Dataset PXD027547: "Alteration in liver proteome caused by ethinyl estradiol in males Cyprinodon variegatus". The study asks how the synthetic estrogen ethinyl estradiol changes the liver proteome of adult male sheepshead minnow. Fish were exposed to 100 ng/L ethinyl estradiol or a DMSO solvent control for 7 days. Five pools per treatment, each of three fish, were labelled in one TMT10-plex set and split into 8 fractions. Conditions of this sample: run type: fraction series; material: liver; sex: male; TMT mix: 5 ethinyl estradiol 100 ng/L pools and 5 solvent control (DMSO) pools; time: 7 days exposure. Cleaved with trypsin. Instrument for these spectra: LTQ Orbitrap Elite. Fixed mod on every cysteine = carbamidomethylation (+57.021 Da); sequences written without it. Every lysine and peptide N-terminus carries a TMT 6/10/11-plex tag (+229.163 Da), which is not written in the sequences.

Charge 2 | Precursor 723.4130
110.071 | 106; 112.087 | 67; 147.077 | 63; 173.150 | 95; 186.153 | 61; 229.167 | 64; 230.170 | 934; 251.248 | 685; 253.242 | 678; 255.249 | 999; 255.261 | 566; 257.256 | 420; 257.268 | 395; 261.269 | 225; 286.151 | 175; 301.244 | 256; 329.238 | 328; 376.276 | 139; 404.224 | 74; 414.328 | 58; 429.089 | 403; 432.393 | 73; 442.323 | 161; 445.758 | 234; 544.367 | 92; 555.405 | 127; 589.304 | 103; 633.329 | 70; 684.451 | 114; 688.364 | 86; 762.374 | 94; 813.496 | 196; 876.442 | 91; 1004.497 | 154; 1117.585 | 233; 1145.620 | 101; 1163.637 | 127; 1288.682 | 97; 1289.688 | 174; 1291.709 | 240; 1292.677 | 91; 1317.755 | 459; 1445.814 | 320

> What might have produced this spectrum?
  VLLEETAGTRQ: 99%

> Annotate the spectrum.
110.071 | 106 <n/a>; 112.087 | 67 <imm(R-NH3)>; 147.077 | 63 <y1>; 173.150 | 95 <n/a>; 186.153 | 61 <n/a>; 229.167 | 64 <n/a>; 230.170 | 934 <intact tag>; 251.248 | 685 <n/a>; 253.242 | 678 <n/a>; 255.249 | 999 <n/a>; 255.261 | 566 <n/a>; 257.256 | 420 <n/a>; 257.268 | 395 <n/a>; 261.269 | 225 <n/a>; 286.151 | 175 <y2-NH3>; 301.244 | 256 <a1>; 329.238 | 328 <b1>; 376.276 | 139 <n/a>; 404.224 | 74 <y3>; 414.328 | 58 <a2>; 429.089 | 403 <n/a>; 432.393 | 73 <n/a>; 442.323 | 161 <b2>; 445.758 | 234 <n/a>; 544.367 | 92 <n/a>; 555.405 | 127 <b3>; 589.304 | 103 <n/a>; 633.329 | 70 <y6>; 684.451 | 114 <b4>; 688.364 | 86 <n/a>; 762.374 | 94 <y7>; 813.496 | 196 <b5>; 876.442 | 91 <n/a>; 1004.497 | 154 <y9>; 1117.585 | 233 <y10>; 1145.620 | 101 <n/a>; 1163.637 | 127 <n/a>; 1288.682 | 97 <n/a>; 1289.688 | 174 <n/a>; 1291.709 | 240 <n/a>; 1292.677 | 91 <n/a>; 1317.755 | 459 <n/a>; 1445.814 | 320 <prec>

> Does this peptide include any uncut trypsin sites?
1, after R10.

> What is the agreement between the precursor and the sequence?
The theoretical m/z is 723.4117, which gives an error of +1.8 ppm.

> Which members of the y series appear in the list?
y1, y3, y6, y7, y9 and y10.

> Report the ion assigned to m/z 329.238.
For m/z 329.238, the assignment is b1: the first residue (V), charge 1+.